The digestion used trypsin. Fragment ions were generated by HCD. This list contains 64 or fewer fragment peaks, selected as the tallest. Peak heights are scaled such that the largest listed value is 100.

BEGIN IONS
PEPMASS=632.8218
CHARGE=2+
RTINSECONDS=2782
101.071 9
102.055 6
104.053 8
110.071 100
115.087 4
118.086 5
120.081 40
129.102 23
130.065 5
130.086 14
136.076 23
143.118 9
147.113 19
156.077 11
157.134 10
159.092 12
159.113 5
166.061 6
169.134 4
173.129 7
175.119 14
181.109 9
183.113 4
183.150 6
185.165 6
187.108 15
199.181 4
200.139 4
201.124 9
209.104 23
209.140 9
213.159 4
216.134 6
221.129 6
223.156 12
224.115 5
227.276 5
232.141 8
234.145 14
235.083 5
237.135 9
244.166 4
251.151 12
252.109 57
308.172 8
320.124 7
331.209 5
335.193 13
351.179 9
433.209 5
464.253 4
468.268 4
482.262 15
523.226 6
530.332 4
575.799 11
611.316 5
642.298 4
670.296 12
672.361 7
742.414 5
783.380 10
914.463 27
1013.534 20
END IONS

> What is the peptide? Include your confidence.
[Carbamyl]-AHVGDFIFTSK - 85%

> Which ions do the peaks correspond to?
- immonium H, 110.071
- immonium F, 120.081
- y1-H2O, 129.102
- y1-NH3, 130.086
- y1, 147.113
- HV-CO internal, 209.140
- y2-H2O, 216.134
- a2, 224.115
- y2, 234.145
- HV internal, 237.135
- b2, 252.109
- GDF internal, 320.124
- y3, 335.193
- b3, 351.179
- GDFI internal, 433.209
- y4-H2O, 464.253
- y4, 482.262
- b5, 523.226
- y10^2, 575.799
- a6, 642.298
- b6, 670.296
- y6, 742.414
- b7, 783.380
- y8, 914.463
- y9, 1013.534

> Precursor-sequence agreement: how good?
The expected m/z is 632.8197, making the error +3.4 ppm.